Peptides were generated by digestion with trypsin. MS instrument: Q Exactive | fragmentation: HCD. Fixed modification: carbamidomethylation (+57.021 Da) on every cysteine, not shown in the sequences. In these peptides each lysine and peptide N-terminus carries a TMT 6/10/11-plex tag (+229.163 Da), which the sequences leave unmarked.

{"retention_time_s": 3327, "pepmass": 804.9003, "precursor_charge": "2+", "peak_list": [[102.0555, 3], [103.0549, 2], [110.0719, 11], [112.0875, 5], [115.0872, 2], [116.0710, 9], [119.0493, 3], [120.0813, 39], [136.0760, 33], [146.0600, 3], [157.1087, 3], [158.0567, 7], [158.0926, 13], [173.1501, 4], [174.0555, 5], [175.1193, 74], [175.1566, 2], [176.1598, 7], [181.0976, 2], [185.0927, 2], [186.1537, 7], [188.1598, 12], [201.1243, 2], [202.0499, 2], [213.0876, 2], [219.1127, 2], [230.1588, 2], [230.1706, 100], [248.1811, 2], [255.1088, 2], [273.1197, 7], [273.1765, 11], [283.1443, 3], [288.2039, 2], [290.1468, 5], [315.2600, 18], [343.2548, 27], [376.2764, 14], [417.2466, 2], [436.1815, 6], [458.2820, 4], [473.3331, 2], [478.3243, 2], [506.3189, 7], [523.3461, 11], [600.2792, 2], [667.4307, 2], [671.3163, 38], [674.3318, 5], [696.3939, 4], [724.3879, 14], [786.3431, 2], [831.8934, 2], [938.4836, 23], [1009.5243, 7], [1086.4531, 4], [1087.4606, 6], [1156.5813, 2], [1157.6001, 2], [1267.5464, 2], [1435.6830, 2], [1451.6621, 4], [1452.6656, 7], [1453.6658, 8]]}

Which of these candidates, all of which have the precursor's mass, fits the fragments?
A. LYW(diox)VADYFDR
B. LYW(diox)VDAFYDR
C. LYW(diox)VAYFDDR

Answer B: LYW(diox)VDAFYDR. Per candidate, the matched b and y ions number 8 for A, 11 for B and 6 for C.

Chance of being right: 90%
Interpreted peaks: Imm-R-NH3 at 112.0875, Imm-F at 120.0813, Imm-Y at 136.0760, y1-H2O at 157.1087, y1-NH3 at 158.0926, y1 at 175.1193, int. AF at 219.1127, cleaved tag at 230.1706, y2-NH3 at 273.1197, y2 at 290.1468, a1 at 315.2600, b1 at 343.2548, y3-NH3 at 436.1815, a2 at 478.3243, b2 at 506.3189, y4 at 600.2792, y5 at 671.3163, a3 at 696.3939, b3 at 724.3879, y6 at 786.3431, b5 at 938.4836, b6 at 1009.5243, y8-NH3 at 1086.4531, b7 at 1156.5813